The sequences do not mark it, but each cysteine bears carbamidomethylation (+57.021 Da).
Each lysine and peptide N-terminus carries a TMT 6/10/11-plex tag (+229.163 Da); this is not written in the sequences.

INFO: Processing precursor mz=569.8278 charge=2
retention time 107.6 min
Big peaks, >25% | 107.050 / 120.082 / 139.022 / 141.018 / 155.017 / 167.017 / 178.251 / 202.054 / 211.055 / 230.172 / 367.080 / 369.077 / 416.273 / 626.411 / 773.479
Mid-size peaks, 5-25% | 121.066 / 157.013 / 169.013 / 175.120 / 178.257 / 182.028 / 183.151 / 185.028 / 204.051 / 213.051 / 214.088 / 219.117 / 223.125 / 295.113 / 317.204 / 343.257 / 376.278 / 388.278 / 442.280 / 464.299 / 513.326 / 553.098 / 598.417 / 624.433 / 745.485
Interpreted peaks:
immonium F	120.082
intact tag	230.172
b1+	317.204
a2+	388.278
b2+	416.273
b3+	513.326
a4+	598.417
b4+	626.411
a5+	745.485
b5+	773.479
Matches:
1. SVPLFM[Oxidation]VT (prob. 98%)
Modifications: oxidation on M6
Molecular formula: C50[13C]4H88N9[15N]O14S
Calculated mass: 1137.6307 Da
Precursor error: +9.1 ppm
Bonds covered: 5 of 7
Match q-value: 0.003
Residues whose order the peaks leave open: M6-T8

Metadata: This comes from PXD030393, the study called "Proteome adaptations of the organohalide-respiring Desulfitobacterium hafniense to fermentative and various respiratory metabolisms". Organism(s): Desulfitobacterium hafniense DCB-2. Experimental condition: strain: DCB-2; material: cells; extract: OFF-Gel peptide fraction; fraction: 06. Digestion of the proteins employed trypsin. Spectra from Orbitrap Fusion Lumos, fragmentation method HCD.